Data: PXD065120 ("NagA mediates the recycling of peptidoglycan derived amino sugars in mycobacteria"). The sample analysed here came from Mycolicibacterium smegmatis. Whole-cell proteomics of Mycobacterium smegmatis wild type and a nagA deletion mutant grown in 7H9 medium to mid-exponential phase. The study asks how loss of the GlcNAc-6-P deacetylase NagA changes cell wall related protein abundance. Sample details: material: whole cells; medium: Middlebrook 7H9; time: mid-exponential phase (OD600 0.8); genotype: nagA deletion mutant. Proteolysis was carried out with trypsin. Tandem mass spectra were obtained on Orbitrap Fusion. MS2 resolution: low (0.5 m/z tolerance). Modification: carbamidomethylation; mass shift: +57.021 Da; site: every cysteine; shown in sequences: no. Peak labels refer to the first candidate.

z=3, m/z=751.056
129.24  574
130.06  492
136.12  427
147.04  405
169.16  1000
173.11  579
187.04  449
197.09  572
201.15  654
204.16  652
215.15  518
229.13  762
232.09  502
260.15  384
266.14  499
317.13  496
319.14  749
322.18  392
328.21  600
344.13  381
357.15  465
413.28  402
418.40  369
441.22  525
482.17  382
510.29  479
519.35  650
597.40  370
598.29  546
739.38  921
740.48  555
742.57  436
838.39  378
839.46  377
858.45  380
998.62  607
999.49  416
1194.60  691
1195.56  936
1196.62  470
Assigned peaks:
* 136.12 = immonium Y
* 147.04 = y(1)
* 201.15 = a(2)
* 204.16 = y(2)
* 229.13 = b(2)
* 260.15 = y(5)^2
* 319.14 = y(3)
* 328.21 = b(3)
* 418.40 = y(4)
* 441.22 = b(4)
* 510.29 = b(5)-H2O
* 519.35 = y(5)
* 598.29 = y(11)^2
* 739.38 = y(7)
* 740.48 = y(7)+i
* 838.39 = y(8)
* 998.62 = y(9)
* 999.49 = y(9)+i
* 1194.60 = y(11)
Leading candidate: LDVLSSLETVPVCVGYTVDGK - confident
PTMs: only the fixed ones | Chemical formula: C99H163N23O34S | Calculated monoisotopic mass: 2250.1454 Da | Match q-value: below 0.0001 | From protein: Adenylosuccinate synthetase (purA, A0QQH7) | Taxon: Mycolicibacterium smegmatis | Observed mass: 2250.146 Da | Order not shown by the fragments: L1-D2, S5-V10, P11-V12, G15-Y16